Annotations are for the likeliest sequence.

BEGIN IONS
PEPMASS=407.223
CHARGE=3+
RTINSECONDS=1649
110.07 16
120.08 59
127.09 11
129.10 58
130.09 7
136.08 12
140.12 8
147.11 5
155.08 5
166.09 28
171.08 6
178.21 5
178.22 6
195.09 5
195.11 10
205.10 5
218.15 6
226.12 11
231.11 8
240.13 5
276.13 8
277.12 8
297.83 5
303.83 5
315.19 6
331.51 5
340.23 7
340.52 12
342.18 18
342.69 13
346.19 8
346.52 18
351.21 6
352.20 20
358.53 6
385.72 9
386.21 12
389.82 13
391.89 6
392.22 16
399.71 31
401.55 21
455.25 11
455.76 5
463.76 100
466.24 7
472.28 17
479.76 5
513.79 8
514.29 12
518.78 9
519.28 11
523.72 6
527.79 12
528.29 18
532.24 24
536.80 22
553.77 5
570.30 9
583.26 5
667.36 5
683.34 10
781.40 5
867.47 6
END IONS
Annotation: 120.08 -> imm(F), 127.09 -> b2-NH3^2, 166.09 -> y1, 276.13 -> y2-H2O, 277.12 -> y2-NH3, 342.69 -> b5^2, 399.71 -> b6^2, 401.55 -> p-NH3^3, 455.25 -> b7-NH3^2, 463.76 -> b7^2, 518.78 -> b8-H2O^2, 519.28 -> b8-NH3^2, 527.79 -> b8^2, 667.36 -> b5-NH3, 781.40 -> b6-NH3
Sequences that fit:
1. RLREENKQF [near certain, 99%]
PTMs: none; Chemical formula: C52H86N18O16; Calculated monoisotopic mass: 1218.6469 Da; Explained intensity: 39%; Source protein: Vesicle-associated membrane protein-associated protein B/C (VAPB, O95292); Taxon: Homo sapiens

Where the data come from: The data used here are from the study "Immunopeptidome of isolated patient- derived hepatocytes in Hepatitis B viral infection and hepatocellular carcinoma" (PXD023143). Sample from Homo sapiens. Experimental condition: extract: HLA-I bound peptides (immunoprecipitation). The peptides under study were measured in the absence of a protease digestion step. Note that the data were acquired on Orbitrap Fusion Lumos with HCD fragmentation.